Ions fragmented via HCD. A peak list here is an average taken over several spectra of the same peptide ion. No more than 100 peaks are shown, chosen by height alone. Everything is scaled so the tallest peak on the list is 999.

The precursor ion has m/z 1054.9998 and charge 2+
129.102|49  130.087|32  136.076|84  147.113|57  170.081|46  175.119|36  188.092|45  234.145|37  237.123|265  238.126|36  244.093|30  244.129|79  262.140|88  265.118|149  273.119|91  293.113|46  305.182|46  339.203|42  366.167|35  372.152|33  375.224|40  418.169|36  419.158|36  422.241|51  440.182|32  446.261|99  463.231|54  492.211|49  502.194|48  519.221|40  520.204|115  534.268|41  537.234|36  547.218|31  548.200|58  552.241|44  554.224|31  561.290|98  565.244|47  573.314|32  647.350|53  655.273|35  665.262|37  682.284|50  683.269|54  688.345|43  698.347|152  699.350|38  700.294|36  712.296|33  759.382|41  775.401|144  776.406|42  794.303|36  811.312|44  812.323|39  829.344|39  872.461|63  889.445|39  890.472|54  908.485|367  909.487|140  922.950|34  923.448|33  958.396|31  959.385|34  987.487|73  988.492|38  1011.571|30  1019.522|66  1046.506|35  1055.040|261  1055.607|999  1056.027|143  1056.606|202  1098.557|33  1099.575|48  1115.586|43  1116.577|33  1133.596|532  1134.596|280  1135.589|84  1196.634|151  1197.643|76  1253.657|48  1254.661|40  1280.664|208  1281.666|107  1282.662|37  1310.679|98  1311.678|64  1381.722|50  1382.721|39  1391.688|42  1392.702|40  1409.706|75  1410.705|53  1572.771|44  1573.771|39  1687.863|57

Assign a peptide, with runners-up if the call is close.
TYTGNYEFPQPLHDALDK
Estimated confidence: confident, 99%
Not ruled out: none in contention

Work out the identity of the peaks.
y10 at 1133.60, y8 at 908.49, y10 13C at 1134.60, a2 at 237.12, y11 at 1280.66, y6 at 698.35, b2 at 265.12, y8 13C at 909.49, b5-NH3 at 520.20, y11 13C at 1281.67, y4 at 446.26, y5 at 561.29, internal-TGN at 273.12, y2 at 262.14, y10 13C2 at 1135.59, immonium Y at 136.08, y2-H2O at 244.13, y12 at 1409.71, y9-NH3 at 1019.52, y1 at 147.11, b6-NH3 at 683.27, internal-PLHD at 463.23, y8-H2O at 890.47, y12 13C at 1410.71, internal-PLHDAL at 647.35, b6-H2O at 682.28, y1-H2O at 129.10, internal-YE at 293.11, y13 at 1572.77, internal-PQPLHD at 688.35, y10-H2O at 1115.59, internal-QPL at 339.20, y12-H2O at 1391.69, internal-PLHDA at 534.27, b5-H2O at 519.22, y12-H2O 13C at 1392.70, y3 at 375.22, y13 13C at 1573.77, b7 at 829.34, y6 13C at 699.35, y11 13C2 at 1282.66, b6 at 700.29, b5 at 537.23, a2 13C at 238.13, b3 at 366.17, y16^2+ at 922.95, b8-NH3 at 959.39, y16^2+ 13C at 923.45, y10-H2O 13C at 1116.58, internal-PQPLH at 573.31, internal-YEF at 440.18, y1-NH3 at 130.09, internal-NYEF at 554.22, b8-H2O at 958.40

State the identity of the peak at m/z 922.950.
It is y16^2+ at m/z 922.950: the last 16 residues (TGNYEFPQPLHDALDK), charge 2+.

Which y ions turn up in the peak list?
y1, y2, y3, y4, y5, y6, y8, y10, y11, y12, y13 and y16.